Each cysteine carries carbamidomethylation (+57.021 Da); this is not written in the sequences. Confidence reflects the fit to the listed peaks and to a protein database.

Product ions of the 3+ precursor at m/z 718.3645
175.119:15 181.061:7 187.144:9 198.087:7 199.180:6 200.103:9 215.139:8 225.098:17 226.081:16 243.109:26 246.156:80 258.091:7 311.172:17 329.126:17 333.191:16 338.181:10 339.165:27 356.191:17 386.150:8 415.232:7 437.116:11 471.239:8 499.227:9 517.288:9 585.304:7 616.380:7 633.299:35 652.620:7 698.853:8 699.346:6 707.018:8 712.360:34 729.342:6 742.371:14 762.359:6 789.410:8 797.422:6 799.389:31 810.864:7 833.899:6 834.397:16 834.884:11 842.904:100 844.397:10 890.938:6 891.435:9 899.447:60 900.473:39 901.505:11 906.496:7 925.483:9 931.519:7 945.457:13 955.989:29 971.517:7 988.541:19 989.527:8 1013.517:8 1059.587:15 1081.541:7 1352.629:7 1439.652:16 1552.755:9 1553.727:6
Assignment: QNLLSNSLNYQVFDRDAR
Confidence: 99%
Close rivals: -
Precursor mass error: +2.6 ppm
Intensity explained: 59%
Cleavages seen: 9 of 17
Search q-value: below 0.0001
Precursor neutral mass: 2152.072 Da
Peak assignments:
| m/z | ion |
|---|---|
| 175.119 | y1 |
| 225.098 | b2-18 |
| 226.081 | b2-17 |
| 243.109 | b2 |
| 246.156 | y2 |
| 338.181 | b3-18 |
| 339.165 | b3-17 |
| 356.191 | b3 |
| 517.288 | y4 |
| 633.299 | y10-18^2+ |
| 698.853 | y11^2+ |
| 712.360 | parent-18^3+ |
| 742.371 | y12^2+ |
| 762.359 | y6-17 |
| 799.389 | y13^2+ |
| 833.899 | y14-18^2+ |
| 834.397 | y14-17^2+ |
| 842.904 | y14^2+ |
| 890.938 | y15-17^2+ |
| 891.435 | y15-17^2+ isotope |
| 899.447 | y15^2+ |
| 945.457 | b16-18^2+ |
| 955.989 | y16^2+ |

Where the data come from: The sample was sourced from Nasonia vitripennis. Proteins were digested with trypsin. MS used: Q Exactive HF.